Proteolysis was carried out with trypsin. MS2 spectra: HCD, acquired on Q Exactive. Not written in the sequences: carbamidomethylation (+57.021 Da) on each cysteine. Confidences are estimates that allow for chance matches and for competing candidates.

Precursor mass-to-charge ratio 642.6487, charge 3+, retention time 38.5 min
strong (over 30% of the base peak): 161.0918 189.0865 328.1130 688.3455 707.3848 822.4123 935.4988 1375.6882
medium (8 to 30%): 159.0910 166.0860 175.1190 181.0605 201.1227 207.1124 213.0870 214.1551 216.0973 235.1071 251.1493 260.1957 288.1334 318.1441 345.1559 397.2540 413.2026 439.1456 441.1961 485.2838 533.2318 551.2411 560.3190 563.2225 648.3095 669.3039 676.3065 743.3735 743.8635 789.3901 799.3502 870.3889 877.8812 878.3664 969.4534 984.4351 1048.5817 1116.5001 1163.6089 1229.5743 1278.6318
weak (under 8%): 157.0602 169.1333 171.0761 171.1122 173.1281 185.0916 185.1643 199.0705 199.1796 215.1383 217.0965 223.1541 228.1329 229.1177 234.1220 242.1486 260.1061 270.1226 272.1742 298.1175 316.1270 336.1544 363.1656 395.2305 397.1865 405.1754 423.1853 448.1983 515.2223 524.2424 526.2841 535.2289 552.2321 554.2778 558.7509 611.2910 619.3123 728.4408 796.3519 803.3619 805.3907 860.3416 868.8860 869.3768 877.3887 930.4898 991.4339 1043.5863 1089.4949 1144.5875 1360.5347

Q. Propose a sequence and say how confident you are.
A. TSFSQPDDLIDFYHLK (prob. 0.99)

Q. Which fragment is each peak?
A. 161.0918 = a2; 171.0761 = b2-18; 185.0916 = internal PD-28; 189.0865 = b2; 201.1227 = internal DL-28; 207.1124 = internal SF-28; 213.0870 = internal PD; 216.0973 = internal SQ; 217.0965 = internal SF-18; 223.1541 = internal HL-28; 229.1177 = internal DL; 235.1071 = internal SF; 251.1493 = internal HL; 260.1957 = y2; 318.1441 = b3-18; 328.1130 = internal PDD; 336.1544 = b3; 345.1559 = internal FSQ-18; 363.1656 = internal FSQ; 397.2540 = y3; 405.1754 = b4-18; 423.1853 = b4; 441.1961 = internal PDDL; 448.1983 = internal FYH; 533.2318 = b5-18; 551.2411 = b5; 554.2778 = internal PDDLI; 560.3190 = y4; 563.2225 = internal DFYH; 669.3039 = internal PDDLID; 688.3455 = y11^2; 707.3848 = y5; 743.3735 = y12-18^2; 743.8635 = y12-17^2; 805.3907 = y6-17; 822.4123 = y6; 860.3416 = b8-18; 935.4988 = y7; 991.4339 = b9; 1048.5817 = y8; 1163.6089 = y9; 1278.6318 = y10; 1375.6882 = y11